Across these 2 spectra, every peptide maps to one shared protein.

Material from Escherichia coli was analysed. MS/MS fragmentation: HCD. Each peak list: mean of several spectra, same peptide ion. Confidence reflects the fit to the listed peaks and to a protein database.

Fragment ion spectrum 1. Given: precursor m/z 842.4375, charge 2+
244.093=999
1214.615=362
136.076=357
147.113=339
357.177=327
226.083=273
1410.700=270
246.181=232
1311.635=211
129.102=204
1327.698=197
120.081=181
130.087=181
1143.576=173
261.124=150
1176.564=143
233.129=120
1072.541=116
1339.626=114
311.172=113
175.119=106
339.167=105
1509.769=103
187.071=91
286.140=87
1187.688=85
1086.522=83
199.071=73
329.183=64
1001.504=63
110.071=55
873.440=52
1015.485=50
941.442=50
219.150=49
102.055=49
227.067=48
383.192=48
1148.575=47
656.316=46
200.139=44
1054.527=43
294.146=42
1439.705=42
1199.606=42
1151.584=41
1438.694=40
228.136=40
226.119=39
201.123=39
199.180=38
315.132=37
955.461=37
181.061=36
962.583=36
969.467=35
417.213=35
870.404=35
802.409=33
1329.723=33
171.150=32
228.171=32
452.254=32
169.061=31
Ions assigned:
y8	802.409
y9 +A	873.440
y10 +Q	1001.504
y11 +A	1072.541
y12 +A	1143.576
y13 +A	1214.615
y14 +I	1327.698
b2 +EN	244.093
b3 +I	357.177
y11-H2O	1054.527
b2-H2O	226.083
b2-NH3	227.067
b3-H2O	339.167
b4-H2O	452.254
a1	102.055
a3	329.183
NI-CO internal	200.139
NI internal	228.136
Y immonium	136.076
ID: ENIIAAAQAGASGYVVK plus a sodium ion in place of a proton (+21.982 Da), site not determined (prob. 99%)

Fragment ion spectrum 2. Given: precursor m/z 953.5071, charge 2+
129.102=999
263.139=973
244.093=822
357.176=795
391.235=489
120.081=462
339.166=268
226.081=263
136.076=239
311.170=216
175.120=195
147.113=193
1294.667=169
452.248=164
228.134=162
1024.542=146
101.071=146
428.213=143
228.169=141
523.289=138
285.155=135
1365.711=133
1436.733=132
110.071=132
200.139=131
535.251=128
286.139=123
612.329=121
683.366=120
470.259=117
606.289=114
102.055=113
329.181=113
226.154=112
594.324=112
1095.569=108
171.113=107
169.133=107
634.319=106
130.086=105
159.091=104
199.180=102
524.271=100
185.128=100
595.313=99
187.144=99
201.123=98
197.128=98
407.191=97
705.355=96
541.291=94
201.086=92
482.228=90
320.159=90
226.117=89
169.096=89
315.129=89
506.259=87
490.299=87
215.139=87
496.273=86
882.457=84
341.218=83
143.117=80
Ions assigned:
y2 +PF	263.139
y3 +K	391.235
y4 +V	490.299
y10	1024.542
y11 +A	1095.569
y13 +AQ	1294.667
y14 +A	1365.711
y15 +A	1436.733
b2 +EN	244.093
b3 +I	357.176
b4 +I	470.259
b5 +A	541.291
b6 +A	612.329
b7 +A	683.366
b9 +QA	882.457
b2-H2O	226.081
b3-H2O	339.166
b4-H2O	452.248
b5-H2O	523.289
b5-NH3	524.271
b6-H2O	594.324
b6-NH3	595.313
a1	102.055
a3	329.181
IA internal	185.128
NI-CO internal	200.139
KP internal	226.154
NI internal	228.134
VK internal	228.169
GYV internal	320.159
NII internal	341.218
SGYV internal	407.191
Q immonium	101.071
F immonium	120.081
Y immonium	136.076
ID: ENIIAAAQAGASGYVVKPF (prob. 99%)

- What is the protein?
  Chemotaxis protein CheY (cheY, P0AE67).

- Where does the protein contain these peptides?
  ENIIAAAQAGASGYVVK (93-109), ENIIAAAQAGASGYVVKPF (93-111).

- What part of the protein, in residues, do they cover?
  19 of 129 amino acid residues (15%).